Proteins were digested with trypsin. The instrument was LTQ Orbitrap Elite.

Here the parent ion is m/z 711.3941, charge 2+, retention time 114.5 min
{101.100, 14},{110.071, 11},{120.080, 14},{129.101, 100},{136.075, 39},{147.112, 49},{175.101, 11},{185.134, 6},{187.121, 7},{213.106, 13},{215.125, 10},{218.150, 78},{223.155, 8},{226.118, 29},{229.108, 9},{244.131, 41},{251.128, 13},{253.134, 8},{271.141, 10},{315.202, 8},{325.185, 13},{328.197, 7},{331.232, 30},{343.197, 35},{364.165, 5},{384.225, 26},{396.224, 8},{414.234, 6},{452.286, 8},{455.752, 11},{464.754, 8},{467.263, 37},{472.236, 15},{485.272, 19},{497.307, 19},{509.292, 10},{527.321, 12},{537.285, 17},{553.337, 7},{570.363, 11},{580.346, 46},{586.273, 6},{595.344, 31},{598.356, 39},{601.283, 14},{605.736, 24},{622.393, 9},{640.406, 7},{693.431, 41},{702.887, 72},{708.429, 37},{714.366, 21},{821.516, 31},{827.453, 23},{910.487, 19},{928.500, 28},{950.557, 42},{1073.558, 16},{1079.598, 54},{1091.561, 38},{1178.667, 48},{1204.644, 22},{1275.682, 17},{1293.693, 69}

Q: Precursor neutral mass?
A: The calculation (m/z − 1.00728) × 2 returns 1420.774 Da.

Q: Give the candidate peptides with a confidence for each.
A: KDVEELLTYLAK (good)

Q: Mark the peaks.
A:
y1-18 129.101
immonium Y 136.075
y1 147.112
y2 218.150
b2-18 226.118
b2 244.131
a3 315.202
b3-18 325.185
y3 331.232
b3 343.197
b7^2 414.234
b8-18^2 455.752
b8^2 464.754
b4 472.236
y5 595.344
b5 601.283
parent-17^2 702.887
y6 708.429
b6 714.366
y7 821.516
b7 827.453
b8-18 910.487
b8 928.500
y8 950.557
b9-18 1073.558
y9 1079.598
b9 1091.561
y10 1178.667
b10 1204.644
b11 1275.682
y11 1293.693

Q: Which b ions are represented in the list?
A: b2, b3, b4, b5, b6, b7, b8, b9, b10 and b11.

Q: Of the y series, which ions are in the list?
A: y1, y2, y3, y5, y6, y7, y8, y9, y10 and y11.

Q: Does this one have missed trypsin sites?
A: Missed sites: 1, after K1.